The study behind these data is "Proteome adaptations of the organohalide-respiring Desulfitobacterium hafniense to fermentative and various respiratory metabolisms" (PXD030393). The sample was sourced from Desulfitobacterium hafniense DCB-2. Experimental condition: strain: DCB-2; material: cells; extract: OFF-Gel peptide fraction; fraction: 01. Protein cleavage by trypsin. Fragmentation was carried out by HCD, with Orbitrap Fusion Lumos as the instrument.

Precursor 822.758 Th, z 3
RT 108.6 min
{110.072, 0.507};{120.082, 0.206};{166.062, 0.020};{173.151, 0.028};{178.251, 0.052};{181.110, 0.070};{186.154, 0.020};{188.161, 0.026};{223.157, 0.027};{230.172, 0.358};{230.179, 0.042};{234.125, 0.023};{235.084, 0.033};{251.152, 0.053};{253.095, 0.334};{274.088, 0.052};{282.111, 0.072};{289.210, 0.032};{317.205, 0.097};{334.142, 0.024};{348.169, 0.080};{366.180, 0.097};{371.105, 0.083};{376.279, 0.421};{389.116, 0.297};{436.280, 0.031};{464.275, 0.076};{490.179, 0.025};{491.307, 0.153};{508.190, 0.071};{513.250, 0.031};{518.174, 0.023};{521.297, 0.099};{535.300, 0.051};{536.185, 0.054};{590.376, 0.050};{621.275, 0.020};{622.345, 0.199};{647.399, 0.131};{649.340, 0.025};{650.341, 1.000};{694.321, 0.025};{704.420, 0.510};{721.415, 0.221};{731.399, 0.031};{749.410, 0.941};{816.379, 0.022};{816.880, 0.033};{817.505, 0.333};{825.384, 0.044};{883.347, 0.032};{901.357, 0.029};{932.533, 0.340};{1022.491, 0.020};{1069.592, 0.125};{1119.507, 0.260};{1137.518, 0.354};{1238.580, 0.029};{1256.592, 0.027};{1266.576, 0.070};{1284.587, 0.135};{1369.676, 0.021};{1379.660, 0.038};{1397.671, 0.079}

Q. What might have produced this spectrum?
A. {"[+229.1629]-SFGEVP[+15.9949]C[+57.0215]DFLHDIGGVDK[+229.1629]": "90%"}

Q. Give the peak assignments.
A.
110.072: immonium H
120.082: immonium F
223.157: int LH-CO
230.172: tag ion
251.152: int LH
253.095: int HD
274.088: int P[+15.9949]C[+57.0215]
289.210: a1
317.205: b1
334.142: int FGE
366.180: int LHD
376.279: y1
389.116: int P[+15.9949]C[+57.0215]D
436.280: a2
464.275: b2
491.307: y2
513.250: int DFLH
521.297: b3
535.300: y8²⁺
536.185: int P[+15.9949]C[+57.0215]DF
590.376: y3
622.345: a4
647.399: y4
650.341: b4
704.420: y5
721.415: a5
731.399: b5-H2O
749.410: b5
816.379: b12-H2O²⁺
816.880: b12-H2O²⁺ iso1
817.505: y6
825.384: b12²⁺
932.533: y7
1022.491: b7
1069.592: y8
1119.507: b8-H2O
1137.518: b8
1256.592: a9
1266.576: b9-H2O
1284.587: b9
1369.676: a10
1379.660: b10-H2O
1397.671: b10

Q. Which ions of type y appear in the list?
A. y1, y2, y3, y4, y5, y6, y7 and y8.

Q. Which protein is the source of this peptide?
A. NADH-quinone oxidoreductase subunit C (nuoC, B8FRK5), residues 47 to 64.

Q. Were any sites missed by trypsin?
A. No missed sites.

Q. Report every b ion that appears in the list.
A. b1, b2, b3, b4, b5, b7, b8, b9, b10 and b12.